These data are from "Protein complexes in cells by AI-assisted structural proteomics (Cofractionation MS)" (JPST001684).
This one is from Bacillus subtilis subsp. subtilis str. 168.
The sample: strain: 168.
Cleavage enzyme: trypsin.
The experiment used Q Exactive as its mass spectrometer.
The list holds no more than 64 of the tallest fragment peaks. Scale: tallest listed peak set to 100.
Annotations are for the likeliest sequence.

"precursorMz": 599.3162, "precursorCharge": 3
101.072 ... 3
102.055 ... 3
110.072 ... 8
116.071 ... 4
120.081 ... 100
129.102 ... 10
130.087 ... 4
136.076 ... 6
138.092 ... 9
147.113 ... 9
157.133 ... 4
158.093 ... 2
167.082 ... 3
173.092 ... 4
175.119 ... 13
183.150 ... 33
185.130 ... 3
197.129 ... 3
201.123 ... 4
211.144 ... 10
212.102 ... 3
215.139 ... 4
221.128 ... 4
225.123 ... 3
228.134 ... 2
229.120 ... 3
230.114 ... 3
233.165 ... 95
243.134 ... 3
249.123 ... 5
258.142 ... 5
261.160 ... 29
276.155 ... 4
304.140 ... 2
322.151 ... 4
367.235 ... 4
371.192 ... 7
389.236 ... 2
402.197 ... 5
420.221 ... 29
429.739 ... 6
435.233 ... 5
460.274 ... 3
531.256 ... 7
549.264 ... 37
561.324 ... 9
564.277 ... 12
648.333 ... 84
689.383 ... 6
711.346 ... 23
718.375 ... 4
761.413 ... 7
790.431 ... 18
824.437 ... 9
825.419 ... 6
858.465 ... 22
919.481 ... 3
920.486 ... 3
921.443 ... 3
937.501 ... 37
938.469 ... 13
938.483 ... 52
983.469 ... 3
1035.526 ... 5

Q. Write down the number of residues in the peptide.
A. Residues: 16.

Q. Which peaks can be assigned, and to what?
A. 175.12 = y1+, 420.22 = y4+, 549.26 = y5+, 648.33 = y6+, 761.41 = y7+, 858.47 = y8+, 429.74 = y8++, 322.15 = b3+, 435.23 = b4+, 564.28 = b5+, 711.35 = b6+, 824.44 = b7+, 938.47 = b8+, 1035.53 = b9+, 158.09 = y1-NH3+, 531.26 = y5-H2O+, 167.08 = b2-H2O+, 304.14 = b3-H2O+, 921.44 = b8-NH3+, 183.15 = int. PI-CO, 201.12 = int. VE-CO, 211.14 = int. PI, 212.10 = int. NP, 215.14 = int. LE-CO, 225.12 = int. LE-H2O, 228.13 = int. IN, 229.12 = int. VE, 233.17 = int. FI-CO, 243.13 = int. LE, 261.16 = int. FI, 102.06 = imm(E), 110.07 = imm(H), 120.08 = imm(F)

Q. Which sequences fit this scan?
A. PSHLEFINPIVEGSTR
Match probability: 99%

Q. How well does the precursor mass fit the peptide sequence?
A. Calc. m/z 599.3161, error +0.2 ppm.

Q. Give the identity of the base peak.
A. That peak, m/z 120.081, is imm(F): the immonium ion of phenylalanine.